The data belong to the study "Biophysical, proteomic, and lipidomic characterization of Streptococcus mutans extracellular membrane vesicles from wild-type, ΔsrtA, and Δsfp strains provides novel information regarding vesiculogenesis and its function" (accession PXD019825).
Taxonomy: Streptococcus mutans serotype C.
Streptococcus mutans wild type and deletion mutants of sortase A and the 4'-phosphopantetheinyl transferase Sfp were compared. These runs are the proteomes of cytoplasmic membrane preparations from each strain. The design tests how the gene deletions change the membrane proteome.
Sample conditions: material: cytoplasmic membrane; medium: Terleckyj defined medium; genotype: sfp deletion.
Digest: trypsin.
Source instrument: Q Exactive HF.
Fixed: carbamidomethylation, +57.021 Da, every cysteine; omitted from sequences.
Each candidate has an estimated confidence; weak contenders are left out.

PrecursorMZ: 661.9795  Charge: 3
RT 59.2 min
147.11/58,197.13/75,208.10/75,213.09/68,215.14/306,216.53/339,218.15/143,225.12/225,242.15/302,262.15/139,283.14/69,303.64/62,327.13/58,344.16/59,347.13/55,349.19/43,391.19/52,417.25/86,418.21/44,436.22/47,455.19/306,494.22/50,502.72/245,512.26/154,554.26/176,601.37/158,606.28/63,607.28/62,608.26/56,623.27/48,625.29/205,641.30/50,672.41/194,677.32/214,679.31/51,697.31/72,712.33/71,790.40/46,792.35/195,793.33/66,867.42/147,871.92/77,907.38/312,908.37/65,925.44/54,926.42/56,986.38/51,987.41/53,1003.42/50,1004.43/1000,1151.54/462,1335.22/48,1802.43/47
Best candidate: EIPDGGQVAIPN[Deamidated]DATNESR - about even, 40%
Peak labels: 262.15 y2 +SR; 391.19 y3 +E; 606.28 y5 +TN; 303.64 y5++; 677.32 y6 +A; 792.35 y7 +D; 907.38 y8 +N[Deamidated]; 1004.43 y9 +P; 502.72 y9++; 697.31 b7; 867.42 b9 +VA; 987.41 y9-NH3; 225.12 b2-H2O; 494.22 b5-H2O; 679.31 b7-H2O; 215.14 a2; 213.09 internal-PD; 327.13 internal-PDGG; 455.19 internal-PDGGQ; 554.26 internal-PDGGQV